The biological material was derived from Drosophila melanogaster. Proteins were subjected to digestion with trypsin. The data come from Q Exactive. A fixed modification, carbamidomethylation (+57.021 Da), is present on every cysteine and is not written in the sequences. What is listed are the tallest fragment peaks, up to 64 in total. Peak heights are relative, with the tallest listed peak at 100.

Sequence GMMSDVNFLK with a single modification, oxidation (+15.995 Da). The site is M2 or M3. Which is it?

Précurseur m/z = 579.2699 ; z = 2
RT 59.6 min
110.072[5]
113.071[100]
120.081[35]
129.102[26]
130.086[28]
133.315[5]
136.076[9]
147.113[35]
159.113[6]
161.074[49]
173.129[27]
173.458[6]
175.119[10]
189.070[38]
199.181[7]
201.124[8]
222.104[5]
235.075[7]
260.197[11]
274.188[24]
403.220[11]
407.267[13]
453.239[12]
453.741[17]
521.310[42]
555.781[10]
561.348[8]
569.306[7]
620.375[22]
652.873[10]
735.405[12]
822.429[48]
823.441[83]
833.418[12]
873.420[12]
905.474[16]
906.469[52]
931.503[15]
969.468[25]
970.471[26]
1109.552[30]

The observation of b2 at 189.070 and y8 at 969.468 is consistent with M3 and inconsistent with M2. The site turns out to be M3: GMM(+15.99)SDVNFLK.

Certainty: very strong
Marked peaks: 120.08 -> Imm-F, 129.10 -> y1-H2O, 130.09 -> y1-NH3, 147.11 -> y1, 161.07 -> a2, 189.07 -> b2, 260.20 -> y2, 407.27 -> y3, 521.31 -> y4, 620.38 -> y5, 735.41 -> y6, 822.43 -> y7, 905.47 -> y8-CH4SO, 969.47 -> y8, 970.47 -> y8 iso1